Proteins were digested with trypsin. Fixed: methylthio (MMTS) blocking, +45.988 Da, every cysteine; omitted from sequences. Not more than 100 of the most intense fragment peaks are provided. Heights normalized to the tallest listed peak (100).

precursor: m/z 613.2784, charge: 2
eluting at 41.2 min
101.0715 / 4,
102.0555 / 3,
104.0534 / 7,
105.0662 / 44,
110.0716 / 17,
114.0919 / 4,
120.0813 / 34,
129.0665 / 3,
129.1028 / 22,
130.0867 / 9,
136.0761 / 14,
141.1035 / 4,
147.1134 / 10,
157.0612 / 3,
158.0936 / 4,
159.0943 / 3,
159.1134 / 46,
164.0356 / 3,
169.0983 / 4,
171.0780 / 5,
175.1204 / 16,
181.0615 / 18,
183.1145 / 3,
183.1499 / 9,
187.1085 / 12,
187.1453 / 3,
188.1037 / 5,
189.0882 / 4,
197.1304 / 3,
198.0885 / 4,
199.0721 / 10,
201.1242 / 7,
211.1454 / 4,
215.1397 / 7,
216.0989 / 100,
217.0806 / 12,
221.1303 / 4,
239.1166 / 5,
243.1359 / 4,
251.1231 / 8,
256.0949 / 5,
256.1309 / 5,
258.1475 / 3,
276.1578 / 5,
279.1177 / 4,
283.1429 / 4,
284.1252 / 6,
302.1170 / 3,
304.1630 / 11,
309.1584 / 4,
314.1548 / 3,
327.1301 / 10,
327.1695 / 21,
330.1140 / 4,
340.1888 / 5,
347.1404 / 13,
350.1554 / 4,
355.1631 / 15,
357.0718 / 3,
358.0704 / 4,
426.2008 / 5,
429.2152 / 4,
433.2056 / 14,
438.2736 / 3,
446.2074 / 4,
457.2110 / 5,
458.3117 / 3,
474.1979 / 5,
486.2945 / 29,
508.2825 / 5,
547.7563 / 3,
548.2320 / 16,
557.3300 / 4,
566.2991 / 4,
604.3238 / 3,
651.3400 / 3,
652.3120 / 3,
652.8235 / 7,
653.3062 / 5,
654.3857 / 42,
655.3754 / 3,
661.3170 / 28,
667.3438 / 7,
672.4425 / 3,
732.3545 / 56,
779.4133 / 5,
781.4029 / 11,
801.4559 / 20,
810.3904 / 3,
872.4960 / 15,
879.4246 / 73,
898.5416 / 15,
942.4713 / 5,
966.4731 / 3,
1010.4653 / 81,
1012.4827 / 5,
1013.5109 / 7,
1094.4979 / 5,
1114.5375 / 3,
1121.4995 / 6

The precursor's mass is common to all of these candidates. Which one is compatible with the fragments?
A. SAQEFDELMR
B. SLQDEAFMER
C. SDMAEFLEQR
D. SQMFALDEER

Selected: D, SQMFALDEER. Matches among the b and y ions: 2 for A, 4 for B, 1 for C and 10 for D.

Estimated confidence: high, 99%
Fragment assignments: Imm-Q at 101.07 | Imm-E at 102.06 | Imm-M at 104.05 | Imm-F at 120.08 | y1-17 at 158.09 | y1 at 175.12 | a2 at 188.10 | b2-18 at 198.09 | b2-17 at 199.07 | b2 at 216.10 | MF-28 internal at 251.12 | MF internal at 279.12 | y2 at 304.16 | b3-17 at 330.11 | b3 at 347.14 | MFA internal at 350.16 | y3 at 433.21 | y4 at 548.23 | y5 at 661.32 | y6 at 732.35 | y7 at 879.42 | y8 at 1010.47 | y9-17 at 1121.50